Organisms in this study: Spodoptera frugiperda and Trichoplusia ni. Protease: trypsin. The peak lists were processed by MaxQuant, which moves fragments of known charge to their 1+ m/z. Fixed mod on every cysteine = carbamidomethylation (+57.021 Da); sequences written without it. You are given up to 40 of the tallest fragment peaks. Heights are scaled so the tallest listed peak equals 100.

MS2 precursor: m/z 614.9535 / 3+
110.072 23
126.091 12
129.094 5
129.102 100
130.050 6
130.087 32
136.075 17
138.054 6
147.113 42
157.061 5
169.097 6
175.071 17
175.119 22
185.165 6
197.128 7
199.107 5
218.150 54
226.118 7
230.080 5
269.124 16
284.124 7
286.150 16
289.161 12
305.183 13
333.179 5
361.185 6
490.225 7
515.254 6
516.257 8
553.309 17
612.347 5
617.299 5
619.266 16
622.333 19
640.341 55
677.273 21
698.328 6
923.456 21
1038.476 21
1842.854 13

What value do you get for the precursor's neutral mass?
1841.839 Da, found by subtracting 1.00728 from the m/z and multiplying the difference by 3.

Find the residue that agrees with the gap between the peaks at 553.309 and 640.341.
The distance between the peaks is 87.032, which fits the residue mass of serine (S), 87.032.

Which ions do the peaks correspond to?
147.113 y1, 218.150 y2, 333.179 y3, 677.273 y6, 286.150 b2, 553.309 b5, 640.341 b6, 923.456 b9, 1038.476 b10, 698.328 b13^2, 129.102 y1-H2O, 130.087 y1-NH3, 269.124 b2-NH3, 622.333 b6-H2O, 612.347 a6, 1842.854 prec, 169.097 int. PA, 197.128 int. PV, 284.124 int. PAD

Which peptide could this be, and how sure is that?
ERPVASPADDKNDDDAK, probability 99%